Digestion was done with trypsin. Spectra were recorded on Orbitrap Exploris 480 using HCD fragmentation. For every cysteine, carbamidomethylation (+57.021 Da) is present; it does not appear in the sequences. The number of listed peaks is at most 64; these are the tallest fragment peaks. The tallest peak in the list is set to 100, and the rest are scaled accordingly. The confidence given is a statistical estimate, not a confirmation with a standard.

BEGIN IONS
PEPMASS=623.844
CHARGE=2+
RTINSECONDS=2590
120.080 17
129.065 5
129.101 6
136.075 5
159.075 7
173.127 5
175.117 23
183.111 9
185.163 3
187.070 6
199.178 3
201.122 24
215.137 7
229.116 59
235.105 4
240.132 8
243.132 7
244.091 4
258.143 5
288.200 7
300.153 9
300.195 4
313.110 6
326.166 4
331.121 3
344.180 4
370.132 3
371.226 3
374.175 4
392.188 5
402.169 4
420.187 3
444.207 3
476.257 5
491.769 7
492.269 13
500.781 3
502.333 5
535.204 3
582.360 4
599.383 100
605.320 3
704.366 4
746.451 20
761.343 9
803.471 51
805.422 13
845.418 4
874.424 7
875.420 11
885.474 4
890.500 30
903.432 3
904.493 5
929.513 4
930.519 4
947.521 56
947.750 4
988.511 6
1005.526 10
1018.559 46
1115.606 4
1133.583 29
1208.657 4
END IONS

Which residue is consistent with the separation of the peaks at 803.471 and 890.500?
For a gap of 87.029, the match is serine (S), with residue mass 87.032.

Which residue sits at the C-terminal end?
Arginine, i.e. R.

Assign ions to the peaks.
* 175.117 = y1
* 288.200 = y2
* 502.333 = y4
* 599.383 = y5
* 746.451 = y6
* 803.471 = y7
* 890.500 = y8
* 947.521 = y9
* 1018.559 = y10
* 1133.583 = y11
* 229.116 = b2
* 300.153 = b3
* 444.207 = b5
* 582.360 = y5-NH3
* 929.513 = y9-H2O
* 500.781 = y10-H2O++
* 201.122 = a2
* 129.065 = int. AG
* 159.075 = int. DA-CO
* 187.070 = int. DA
* 215.137 = int. TL
* 244.091 = int. DAG
* 331.121 = int. DAGS
* 120.080 = imm(F)
* 930.519 = y9-H2O iso1

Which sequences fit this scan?
LDAGSGFPTLLR [secure]

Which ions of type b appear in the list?
b2, b3 and b5.

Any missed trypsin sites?
No missed cleavages.

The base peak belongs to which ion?
The ion at m/z 599.383 is y5, corresponding to the last 5 residues (PTLLR), charge 1+.